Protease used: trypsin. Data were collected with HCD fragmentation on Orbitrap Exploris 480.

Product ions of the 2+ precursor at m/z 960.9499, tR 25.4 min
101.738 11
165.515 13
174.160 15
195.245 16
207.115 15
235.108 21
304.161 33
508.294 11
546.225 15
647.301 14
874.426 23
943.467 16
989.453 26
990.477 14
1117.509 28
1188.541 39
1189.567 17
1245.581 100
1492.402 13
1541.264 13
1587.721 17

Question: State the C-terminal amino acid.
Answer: R, arginine.

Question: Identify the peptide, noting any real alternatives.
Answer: SFVDNLGAQDAGVEVDER
P(correct): 0.99
Also possible: none found

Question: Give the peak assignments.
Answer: 304.161 y2; 647.301 y5; 874.426 y8; 989.453 y9; 1117.509 y10; 1188.541 y11; 1245.581 y12; 1587.721 y15; 235.108 b2; 546.225 b5-17; 207.115 a2

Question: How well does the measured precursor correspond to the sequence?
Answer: Calculated m/z 960.9503 implies an error of -0.4 ppm.

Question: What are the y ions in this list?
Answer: y2, y5, y8, y9, y10, y11, y12 and y15.

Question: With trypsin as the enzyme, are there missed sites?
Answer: Missed cleavages: none.